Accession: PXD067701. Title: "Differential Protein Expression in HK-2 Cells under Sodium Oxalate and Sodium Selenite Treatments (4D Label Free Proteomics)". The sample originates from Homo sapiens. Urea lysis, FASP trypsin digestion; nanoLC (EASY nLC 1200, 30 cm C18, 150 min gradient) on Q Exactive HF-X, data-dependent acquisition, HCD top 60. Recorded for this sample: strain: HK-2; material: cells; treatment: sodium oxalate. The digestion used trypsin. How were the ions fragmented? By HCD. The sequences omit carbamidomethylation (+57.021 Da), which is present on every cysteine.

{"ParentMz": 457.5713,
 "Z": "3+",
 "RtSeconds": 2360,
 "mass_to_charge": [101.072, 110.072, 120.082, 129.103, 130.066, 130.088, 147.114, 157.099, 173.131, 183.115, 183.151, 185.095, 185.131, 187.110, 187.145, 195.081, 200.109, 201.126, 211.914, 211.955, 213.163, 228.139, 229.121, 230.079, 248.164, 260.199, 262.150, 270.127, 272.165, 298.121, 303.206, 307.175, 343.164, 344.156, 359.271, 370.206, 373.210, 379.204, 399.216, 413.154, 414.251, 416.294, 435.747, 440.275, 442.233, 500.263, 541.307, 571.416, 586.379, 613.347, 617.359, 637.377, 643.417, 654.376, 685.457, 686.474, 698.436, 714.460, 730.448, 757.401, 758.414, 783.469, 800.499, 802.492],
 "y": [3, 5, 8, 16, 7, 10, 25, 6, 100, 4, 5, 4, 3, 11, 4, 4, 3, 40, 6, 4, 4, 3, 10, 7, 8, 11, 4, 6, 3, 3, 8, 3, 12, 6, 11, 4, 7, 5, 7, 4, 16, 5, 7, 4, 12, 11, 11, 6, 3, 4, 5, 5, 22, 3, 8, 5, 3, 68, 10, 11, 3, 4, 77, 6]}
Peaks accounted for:
262.15	y2+
399.22	y3+
200.11	y3++
500.26	y4+
613.35	y5+
307.18	y5++
757.40	y7+
379.20	y7++
435.75	y8++
370.21	y7-H2O++
298.12	b2-NH3+
413.15	b3-NH3+
101.07	a1+
110.07	imm(H)
Peptide candidates: {"QWDALGSLTHSR": "likely, 75%"}